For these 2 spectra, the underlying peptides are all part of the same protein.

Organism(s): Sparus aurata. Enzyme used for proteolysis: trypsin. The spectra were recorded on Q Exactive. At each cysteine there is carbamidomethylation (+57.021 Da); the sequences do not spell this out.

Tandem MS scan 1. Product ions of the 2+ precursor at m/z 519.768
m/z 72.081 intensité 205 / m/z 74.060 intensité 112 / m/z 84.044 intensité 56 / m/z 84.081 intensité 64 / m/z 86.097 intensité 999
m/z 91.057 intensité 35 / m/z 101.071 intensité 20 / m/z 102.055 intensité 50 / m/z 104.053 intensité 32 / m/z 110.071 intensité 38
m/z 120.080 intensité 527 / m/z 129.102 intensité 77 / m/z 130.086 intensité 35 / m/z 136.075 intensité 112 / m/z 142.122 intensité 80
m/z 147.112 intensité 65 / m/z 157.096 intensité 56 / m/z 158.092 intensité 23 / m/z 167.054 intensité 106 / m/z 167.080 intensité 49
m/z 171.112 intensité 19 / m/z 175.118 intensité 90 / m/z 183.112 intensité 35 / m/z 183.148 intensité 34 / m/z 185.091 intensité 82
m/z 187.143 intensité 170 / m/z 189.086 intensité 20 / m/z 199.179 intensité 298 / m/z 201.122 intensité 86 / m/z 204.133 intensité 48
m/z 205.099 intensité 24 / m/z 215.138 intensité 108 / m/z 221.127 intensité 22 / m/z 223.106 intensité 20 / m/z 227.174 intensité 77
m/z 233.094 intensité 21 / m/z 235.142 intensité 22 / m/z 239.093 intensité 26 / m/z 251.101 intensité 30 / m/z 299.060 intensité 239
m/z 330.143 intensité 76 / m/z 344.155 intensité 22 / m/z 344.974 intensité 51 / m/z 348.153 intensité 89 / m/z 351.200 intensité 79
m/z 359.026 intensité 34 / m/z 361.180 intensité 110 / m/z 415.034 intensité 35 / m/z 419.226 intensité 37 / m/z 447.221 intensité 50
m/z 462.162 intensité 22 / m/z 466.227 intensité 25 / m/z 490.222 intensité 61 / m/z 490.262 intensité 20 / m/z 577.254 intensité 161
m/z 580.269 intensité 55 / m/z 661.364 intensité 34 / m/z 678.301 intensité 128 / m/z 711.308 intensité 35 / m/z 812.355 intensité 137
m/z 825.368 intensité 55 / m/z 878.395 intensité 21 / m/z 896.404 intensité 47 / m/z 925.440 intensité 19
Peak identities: imm L/I 86.097; imm F 120.080; a2 199.179; internal-LT-CO 187.143; y7 812.355; imm T 74.060; internal-LT 215.138; y3 351.200; b2 227.174; y1-H2O 129.102; y1 147.112; imm K-NH3 84.081; y5 580.269; y2 204.133; y1-NH3 130.086; y6 711.308; imm M 104.053; y4 466.227; internal-TM-CO 205.099; internal-TMND 462.162; internal-TM 233.094; y8 925.440
Ranking:
#1 LLTMNDFGK | 99%

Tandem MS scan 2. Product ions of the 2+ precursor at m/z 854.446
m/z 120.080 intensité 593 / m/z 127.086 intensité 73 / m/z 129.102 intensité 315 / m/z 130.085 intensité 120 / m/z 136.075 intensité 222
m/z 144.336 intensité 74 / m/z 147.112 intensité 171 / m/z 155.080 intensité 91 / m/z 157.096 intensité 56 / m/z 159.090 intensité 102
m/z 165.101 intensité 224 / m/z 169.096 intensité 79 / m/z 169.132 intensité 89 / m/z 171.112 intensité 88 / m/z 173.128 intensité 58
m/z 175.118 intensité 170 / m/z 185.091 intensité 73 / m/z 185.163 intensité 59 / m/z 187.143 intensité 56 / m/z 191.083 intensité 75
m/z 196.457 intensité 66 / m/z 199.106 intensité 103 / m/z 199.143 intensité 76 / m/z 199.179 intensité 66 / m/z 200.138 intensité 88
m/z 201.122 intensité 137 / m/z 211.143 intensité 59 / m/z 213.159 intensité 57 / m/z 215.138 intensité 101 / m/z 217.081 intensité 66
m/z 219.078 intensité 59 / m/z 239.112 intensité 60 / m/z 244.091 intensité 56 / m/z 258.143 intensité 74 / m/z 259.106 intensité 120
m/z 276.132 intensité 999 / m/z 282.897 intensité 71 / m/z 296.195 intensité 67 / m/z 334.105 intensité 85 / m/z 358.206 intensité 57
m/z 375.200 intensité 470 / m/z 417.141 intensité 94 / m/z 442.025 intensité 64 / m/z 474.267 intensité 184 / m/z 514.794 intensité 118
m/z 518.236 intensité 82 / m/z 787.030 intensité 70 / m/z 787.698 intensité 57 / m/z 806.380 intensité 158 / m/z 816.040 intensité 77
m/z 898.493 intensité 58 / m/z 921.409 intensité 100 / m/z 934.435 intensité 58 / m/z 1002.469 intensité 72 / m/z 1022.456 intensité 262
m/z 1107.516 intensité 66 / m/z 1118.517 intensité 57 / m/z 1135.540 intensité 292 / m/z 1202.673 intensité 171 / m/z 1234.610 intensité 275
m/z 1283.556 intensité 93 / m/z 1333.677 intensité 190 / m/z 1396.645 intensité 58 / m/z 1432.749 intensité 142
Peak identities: b2 276.132; imm F 120.080; b3 375.200; y1-H2O 129.102; y10 1135.540; y11 1234.610; y9 1022.456; y12 1333.677; b4 474.267; y1 147.112; y7 806.380; y13 1432.749; internal-SL 201.122; y1-NH3 130.085; b2-NH3 259.106; internal-LT 215.138; y8 921.409; internal-VV 199.143; y2-NH3 258.143; internal-TD 217.081; internal-VL-CO 185.163; internal-SL-CO 173.128; y10-NH3 1118.517; internal-VL 213.159; internal-LT-CO 187.143
Ranking:
#1 FQVVVLTDSSLDEQK | 99%

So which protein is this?
E1 ubiquitin-activating enzyme (uba7, A0A671XK77).

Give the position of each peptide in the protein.
FQVVVLTDSSLDEQK (113-127), LLTMNDFGK (269-277).

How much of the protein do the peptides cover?
24/1012 residues (2%).